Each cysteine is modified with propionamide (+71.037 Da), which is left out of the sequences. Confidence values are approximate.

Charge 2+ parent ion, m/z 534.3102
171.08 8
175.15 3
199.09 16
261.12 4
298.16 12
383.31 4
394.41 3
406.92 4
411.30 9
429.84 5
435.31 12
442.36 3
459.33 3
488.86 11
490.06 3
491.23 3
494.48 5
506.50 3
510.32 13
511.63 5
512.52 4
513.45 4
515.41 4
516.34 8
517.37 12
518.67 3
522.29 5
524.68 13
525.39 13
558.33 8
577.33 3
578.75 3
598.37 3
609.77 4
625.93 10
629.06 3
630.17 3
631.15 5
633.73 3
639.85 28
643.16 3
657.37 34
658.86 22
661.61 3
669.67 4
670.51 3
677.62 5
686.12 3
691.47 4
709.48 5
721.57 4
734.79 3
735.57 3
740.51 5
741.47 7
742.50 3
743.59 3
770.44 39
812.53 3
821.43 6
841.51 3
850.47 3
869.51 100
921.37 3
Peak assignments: a(2) (171.08), b(2) (199.09), b(3) (298.16), a(4) (383.31), b(4) (411.30), y(7)(2+) (435.31), y(4) (510.32), p-H2O(2+) (525.39), b(5) (558.33), y(5) (657.37), b(6) (721.57), y(6) (770.44), b(7) (850.47), y(7) (869.51)
Sequences that fit: {"VVVLFYEAK": 0.99}
PTMs: none
Theoretical neutral mass: 1066.6063 Da
Mass error: -0.4 ppm
Backbone bonds with an ion: 6 of 8
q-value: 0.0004
Stretches of unproven order: A8-K9

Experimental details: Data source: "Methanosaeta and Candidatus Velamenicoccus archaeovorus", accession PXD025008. Sample details: run type: fraction series; organism: Methanosaeta and Candidatus Velamenicoccus archaeovorus (enrichment culture); material: cells; medium: methanogenic medium with limonene as carbon source; fraction: gel slice 10. Digestion was done with trypsin. Fragmentation was carried out by CID, with LTQ Orbitrap Velos as the instrument. Fragments were measured at unit resolution, so match them within 0.5 m/z.